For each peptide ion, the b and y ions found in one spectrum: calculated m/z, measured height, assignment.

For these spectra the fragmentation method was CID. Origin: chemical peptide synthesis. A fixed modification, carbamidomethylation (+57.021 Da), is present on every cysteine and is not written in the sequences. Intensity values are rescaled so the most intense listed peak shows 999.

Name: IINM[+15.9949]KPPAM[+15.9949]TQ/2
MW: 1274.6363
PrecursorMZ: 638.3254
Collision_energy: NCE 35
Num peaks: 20
227.1754 50 b2
248.1241 80 y2
341.2183 40 b3
395.1595 40 y3
468.2199 10 y8++
488.2537 110 b4
514.7670 40 b9++
525.2413 999 y9++
563.2494 50 y5
565.2908 110 b10++
581.7834 130 y10++
616.3487 310 b5
660.3021 529 y6
713.4014 20 b6
788.3971 210 y7
881.4913 70 b8
935.4325 80 y8
1028.5267 170 b9
1049.4755 250 y9
1129.5745 60 b10

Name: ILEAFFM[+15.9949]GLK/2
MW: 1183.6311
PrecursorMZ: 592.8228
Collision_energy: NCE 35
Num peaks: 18
227.1754 240 b2
317.2183 60 y3
356.2180 110 b3
379.6989 20 y6++
427.2551 120 b4
464.2537 70 y4
479.7388 80 y8++
536.2808 100 y9++
574.3235 130 b5
611.3221 240 y5
721.3920 40 b6
758.3906 320 y6
829.4277 410 y7
868.4274 70 b7
925.4488 20 b8
958.4703 999 y8
1038.5328 180 b9
1071.5543 50 y9

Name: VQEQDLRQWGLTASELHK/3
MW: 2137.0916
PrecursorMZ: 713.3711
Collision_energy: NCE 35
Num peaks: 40
228.1343 75 b2
284.1717 25 y2
342.6874 25 y6++
357.1768 62 b3
393.2112 37 y7++
397.2558 50 y3
435.2274 12 b7++
449.7533 37 y8++
478.2640 50 y9++
485.2354 50 b4
499.2567 62 b8++
526.2984 62 y4
571.3036 62 y10++
592.2964 125 b9++
600.2624 112 b5
613.3304 237 y5
620.8071 287 b10++
635.3329 37 y11++
677.3491 137 b11++
684.3675 312 y6
727.8730 37 b12++
763.3915 75 b13++
769.9255 287 y13++
785.4152 487 y7
806.9075 37 b14++
827.4390 175 y14++
869.4476 87 b7
871.4288 50 b15++
891.4683 325 y15++
898.4993 125 y8
927.9709 37 b16++
955.5208 999 y9
996.5003 262 b17++
997.5061 187 b8
1020.0189 37 y17++
1141.6000 50 y10
1183.5854 37 b9
1240.6069 37 b10
1269.6586 12 y11
1353.6909 12 b11

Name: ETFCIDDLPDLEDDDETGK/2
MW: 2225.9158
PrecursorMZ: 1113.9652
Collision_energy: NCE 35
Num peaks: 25
538.1966 10 b4
549.2515 10 y5
617.2595 10 y11++
651.2807 30 b5
664.2784 20 y6
766.3076 20 b6
779.3054 110 y7
845.3705 30 y15++
881.3345 50 b7
908.3480 110 y8
925.3859 30 y16++
994.4186 150 b8
998.9200 50 y17++
1021.4320 60 y9
1049.4438 30 y18++
1091.4714 60 b9
1136.4590 30 y10
1233.5117 999 y11
1319.5824 30 b11
1346.5958 130 y12
1448.6250 30 b12
1461.6227 70 y13
1563.6520 10 b13
1576.6497 140 y14
1689.7338 30 y15

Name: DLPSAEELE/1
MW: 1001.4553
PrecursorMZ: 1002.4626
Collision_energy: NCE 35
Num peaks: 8
484.2402 20 b5
519.2297 20 y4
590.2668 20 y5
613.2828 70 b6
742.3254 370 b7
774.3516 789 y7
855.4094 999 b8
887.4357 20 y8

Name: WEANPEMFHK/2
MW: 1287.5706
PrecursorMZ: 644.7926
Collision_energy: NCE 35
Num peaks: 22
284.1717 44 y2
316.1292 373 b2
346.1653 11 y5++
387.1663 110 b3
394.6916 11 y6++
431.2401 77 y3
451.7131 22 y7++
487.2317 121 y8++
501.2092 198 b4
551.7529 88 y9++
562.2806 110 y4
571.7398 33 b9++
598.2620 22 b5
691.3232 22 y5
727.3046 33 b6
788.3760 922 y6
858.3451 44 b7
902.4189 263 y7
973.4560 999 y8
1005.4135 77 b8
1102.4987 55 y9
1142.4724 132 b9